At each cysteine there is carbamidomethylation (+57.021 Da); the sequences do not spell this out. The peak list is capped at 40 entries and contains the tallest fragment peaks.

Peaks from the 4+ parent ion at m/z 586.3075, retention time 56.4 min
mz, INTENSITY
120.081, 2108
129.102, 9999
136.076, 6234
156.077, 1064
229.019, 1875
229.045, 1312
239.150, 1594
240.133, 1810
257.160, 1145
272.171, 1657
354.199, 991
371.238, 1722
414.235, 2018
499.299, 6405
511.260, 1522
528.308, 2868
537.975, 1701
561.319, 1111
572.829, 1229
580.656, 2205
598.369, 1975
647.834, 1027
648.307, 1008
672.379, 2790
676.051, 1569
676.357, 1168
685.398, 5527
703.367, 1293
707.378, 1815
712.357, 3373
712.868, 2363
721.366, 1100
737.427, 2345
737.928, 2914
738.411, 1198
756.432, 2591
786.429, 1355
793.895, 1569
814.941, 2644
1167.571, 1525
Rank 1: KQPAPKPEPSFSEYASVQVPR
Estimated probability: 99%
Competing matches: none in contention
Modifications: none
Molecular formula: C106H164N28O32
Intensity explained: 48%
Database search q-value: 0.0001
Protein: Tyrosine-protein phosphatase non-receptor type substrate 1 (SIRPA, P78324)
Protein positions: 483-503
Neutral mass: 2341.201 Da
Residues whose order the peaks leave open: K1-Q2, P3-S10, F11-S12, P20-R21
Fragment ions: {"b2-18(2+)": 120.081, "immonium Y": 136.076, "b2-18": 239.150, "b2-17": 240.133, "b2": 257.160, "y2": 272.171, "b10(3+)": 354.199, "y3": 371.238, "internal SVQV": 414.235, "y4": 499.299, "y5": 598.369, "b12(2+)": 647.834, "y6": 685.398, "b13-18(2+)": 703.367, "b13(2+)": 712.357, "y7-18": 738.411, "y7": 756.432, "b14(2+)": 793.895}

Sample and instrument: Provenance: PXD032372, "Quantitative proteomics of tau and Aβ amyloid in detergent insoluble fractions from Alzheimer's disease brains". The sample was obtained from Homo sapiens. Sample conditions: material: frontal cortex; clinical group: Alzheimer's disease. Proteolytic enzyme: Lys-N. Spectra were recorded on Orbitrap Eclipse using HCD fragmentation.